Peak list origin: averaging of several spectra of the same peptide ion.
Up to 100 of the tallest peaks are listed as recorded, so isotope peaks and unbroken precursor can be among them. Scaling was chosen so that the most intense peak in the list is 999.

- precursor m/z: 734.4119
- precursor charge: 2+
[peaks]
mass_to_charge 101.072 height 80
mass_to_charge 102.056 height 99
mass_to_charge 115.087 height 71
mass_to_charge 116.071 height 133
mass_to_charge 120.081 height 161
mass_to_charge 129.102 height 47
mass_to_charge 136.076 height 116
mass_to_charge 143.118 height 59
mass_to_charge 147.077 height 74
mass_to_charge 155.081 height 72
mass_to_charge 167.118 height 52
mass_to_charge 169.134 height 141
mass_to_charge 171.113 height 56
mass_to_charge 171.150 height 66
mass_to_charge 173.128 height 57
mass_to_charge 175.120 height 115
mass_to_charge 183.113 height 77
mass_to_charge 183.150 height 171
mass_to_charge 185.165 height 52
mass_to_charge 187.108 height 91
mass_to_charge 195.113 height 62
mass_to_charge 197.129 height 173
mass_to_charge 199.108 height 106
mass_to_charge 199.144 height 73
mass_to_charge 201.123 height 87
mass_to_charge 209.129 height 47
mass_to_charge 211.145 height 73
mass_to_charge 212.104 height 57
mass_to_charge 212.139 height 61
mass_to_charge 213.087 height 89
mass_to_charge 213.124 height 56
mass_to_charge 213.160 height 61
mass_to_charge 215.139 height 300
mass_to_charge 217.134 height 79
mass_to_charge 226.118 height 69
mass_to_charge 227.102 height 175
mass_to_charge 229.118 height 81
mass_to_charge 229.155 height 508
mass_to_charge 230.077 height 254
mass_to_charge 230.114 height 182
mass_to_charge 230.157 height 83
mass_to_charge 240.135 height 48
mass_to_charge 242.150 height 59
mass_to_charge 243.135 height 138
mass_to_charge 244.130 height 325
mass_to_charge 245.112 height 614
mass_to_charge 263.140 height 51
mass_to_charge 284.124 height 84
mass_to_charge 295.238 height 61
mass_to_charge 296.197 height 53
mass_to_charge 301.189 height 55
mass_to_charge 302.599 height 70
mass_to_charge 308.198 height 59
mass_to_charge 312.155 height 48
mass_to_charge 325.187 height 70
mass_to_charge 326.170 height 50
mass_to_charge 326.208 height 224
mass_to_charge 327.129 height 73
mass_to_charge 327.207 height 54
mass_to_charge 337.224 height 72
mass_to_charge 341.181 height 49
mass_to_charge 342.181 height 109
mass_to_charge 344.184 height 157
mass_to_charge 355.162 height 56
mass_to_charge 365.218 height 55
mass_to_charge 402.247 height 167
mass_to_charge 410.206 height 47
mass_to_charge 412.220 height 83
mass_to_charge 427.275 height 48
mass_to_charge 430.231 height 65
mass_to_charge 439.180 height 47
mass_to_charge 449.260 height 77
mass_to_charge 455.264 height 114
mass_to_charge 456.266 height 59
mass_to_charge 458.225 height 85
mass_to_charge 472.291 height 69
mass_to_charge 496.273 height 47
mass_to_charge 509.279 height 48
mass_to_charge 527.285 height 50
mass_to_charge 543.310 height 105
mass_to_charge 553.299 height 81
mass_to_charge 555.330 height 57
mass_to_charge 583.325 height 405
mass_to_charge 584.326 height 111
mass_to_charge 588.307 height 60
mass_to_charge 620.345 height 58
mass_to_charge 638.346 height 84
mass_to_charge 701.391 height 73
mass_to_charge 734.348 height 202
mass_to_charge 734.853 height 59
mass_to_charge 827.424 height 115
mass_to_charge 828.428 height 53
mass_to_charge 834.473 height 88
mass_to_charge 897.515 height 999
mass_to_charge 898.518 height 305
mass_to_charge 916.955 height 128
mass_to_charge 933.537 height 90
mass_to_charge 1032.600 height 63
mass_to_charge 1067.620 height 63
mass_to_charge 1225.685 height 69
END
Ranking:
  LEGTGIPVIADGGIR (confidence 0.98)
Elemental formula: C64H110N18O21
Matched intensity: 27%
Bond coverage: 8 of 14
Residues whose order the peaks leave open: L1-E2, G3-T4, P7-V8, A10-D11, G12-I14
Marked peaks: 102.056 -> immonium E, 175.120 -> y1, 215.139 -> a2, 230.077 -> int. DGG, 243.135 -> b2, 402.247 -> y4, 430.231 -> a5, 449.260 -> y9(2+), 458.225 -> b5, 496.273 -> int. PVIAD, 553.299 -> b6-H2O, 588.307 -> y6, 701.391 -> y7, 897.515 -> y9, 898.518 -> y9 iso1, 933.537 -> b10-H2O, 1067.620 -> y11, 1225.685 -> y13

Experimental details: The sample was sourced from Escherichia coli. Fragmentation: HCD.